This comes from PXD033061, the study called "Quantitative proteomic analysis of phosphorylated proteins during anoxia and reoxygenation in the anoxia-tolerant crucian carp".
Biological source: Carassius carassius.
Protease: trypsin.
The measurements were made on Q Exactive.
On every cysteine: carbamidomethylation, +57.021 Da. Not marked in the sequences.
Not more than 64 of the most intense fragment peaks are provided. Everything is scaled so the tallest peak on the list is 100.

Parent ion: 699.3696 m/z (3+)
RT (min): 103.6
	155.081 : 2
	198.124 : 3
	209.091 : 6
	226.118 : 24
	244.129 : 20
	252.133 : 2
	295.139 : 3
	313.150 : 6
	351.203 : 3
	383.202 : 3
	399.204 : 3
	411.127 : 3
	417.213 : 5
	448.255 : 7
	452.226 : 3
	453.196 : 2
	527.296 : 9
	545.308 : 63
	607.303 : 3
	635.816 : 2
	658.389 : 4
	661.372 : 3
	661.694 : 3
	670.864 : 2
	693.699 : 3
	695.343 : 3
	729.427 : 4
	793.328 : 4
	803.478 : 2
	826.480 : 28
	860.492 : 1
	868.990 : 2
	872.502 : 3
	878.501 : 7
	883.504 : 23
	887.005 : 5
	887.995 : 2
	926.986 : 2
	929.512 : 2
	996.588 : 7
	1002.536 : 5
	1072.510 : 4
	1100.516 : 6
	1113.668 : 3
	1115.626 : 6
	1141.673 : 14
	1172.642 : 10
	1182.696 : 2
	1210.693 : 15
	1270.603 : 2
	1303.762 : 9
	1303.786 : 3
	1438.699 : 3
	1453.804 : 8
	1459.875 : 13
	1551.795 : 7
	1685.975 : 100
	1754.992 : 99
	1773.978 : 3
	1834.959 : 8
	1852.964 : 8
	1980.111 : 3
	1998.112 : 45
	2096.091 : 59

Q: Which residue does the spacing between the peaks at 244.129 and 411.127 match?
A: The gap comes to 166.998. The residue that fits is serine (S) with phosphorylation, residue mass 166.998.

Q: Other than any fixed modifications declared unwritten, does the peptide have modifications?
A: The answer is yes: phosphorylation on S3.

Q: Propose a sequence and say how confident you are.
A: DKS(+79.97)PERPPLLGPALPPGFK
Estimated confidence: 99%

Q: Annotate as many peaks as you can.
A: internal-GP (155.081); b2-H2O (226.118); b2 (244.129); internal-PPG (252.133); b3-H3PO4 (313.150); y3 (351.203); internal-PER (383.202); internal-PPGF (399.204); b3 (411.127); y4 (448.255); y5 (545.308); b10 2+ (607.303); b11 2+ (635.816); y6 (658.389); b13-H3PO4 2+ (670.864); prec-NH3 3+ (693.699); b6-H3PO4 (695.343); y7 (729.427); b6 (793.328); y8 (826.480); y9 (883.504); y17 2+ (926.986); y10 (996.588); b9-H3PO4 (1002.536); b9 (1100.516); b10-H3PO4 (1115.626); b11-H3PO4 (1172.642); b11 (1270.603); y13 (1303.786); b13 (1438.699); b14-H3PO4 (1453.804); y14 (1459.875); b14 (1551.795); y16 (1685.975); y17-H3PO4 (1754.992); y17-H2O (1834.959); y17 (1852.964); prec (2096.091)

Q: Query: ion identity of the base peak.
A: The ion at m/z 1685.975 is y16, corresponding to the last 16 residues (PERPPLLGPALPPGFK), charge 1+.

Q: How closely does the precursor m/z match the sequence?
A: Referenced to the computed m/z of 699.3695, the error is +0.1 ppm.